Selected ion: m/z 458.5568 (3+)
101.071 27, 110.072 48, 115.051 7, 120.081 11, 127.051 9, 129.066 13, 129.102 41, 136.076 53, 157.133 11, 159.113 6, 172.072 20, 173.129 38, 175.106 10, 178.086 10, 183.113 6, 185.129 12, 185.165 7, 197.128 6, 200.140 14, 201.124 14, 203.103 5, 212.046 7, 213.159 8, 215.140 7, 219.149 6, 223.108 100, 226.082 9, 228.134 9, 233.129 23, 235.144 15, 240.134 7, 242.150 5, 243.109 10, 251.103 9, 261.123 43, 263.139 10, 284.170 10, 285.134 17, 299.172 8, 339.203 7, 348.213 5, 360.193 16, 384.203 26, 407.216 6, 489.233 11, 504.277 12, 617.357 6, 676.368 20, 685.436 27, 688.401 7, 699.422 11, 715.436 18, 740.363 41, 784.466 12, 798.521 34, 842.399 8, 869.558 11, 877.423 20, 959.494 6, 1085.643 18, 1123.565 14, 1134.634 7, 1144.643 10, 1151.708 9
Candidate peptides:
1. SYVFHPYSM[Oxidation]VK, 0.90
Molecular formula: C65H92N14O17S
Calculated mass: 1372.6486 Da
Matched intensity: 37%
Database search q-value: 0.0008
Protein match: Peptide chain release factor 2 (prfB, P28367)
Residues: 324-334
Protein's organism: Bacillus subtilis
Precursor neutral mass: 1372.649 Da
Stretches of unproven order: S1-Y2, V3-F4, P6-K11
Explained peaks: y6 = 740.363; y7 = 877.423; y9 = 1123.565; b2 = 251.103; y1-H2O = 129.102; y6-CH4SO = 676.368; a2 = 223.108; int VFH = 384.203; imm H = 110.072; imm F = 120.081; imm Y = 136.076

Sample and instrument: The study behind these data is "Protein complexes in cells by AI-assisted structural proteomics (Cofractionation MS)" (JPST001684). The sample derives from Bacillus subtilis subsp. subtilis str. 168. Digestion enzyme: trypsin. The spectra were recorded on Q Exactive.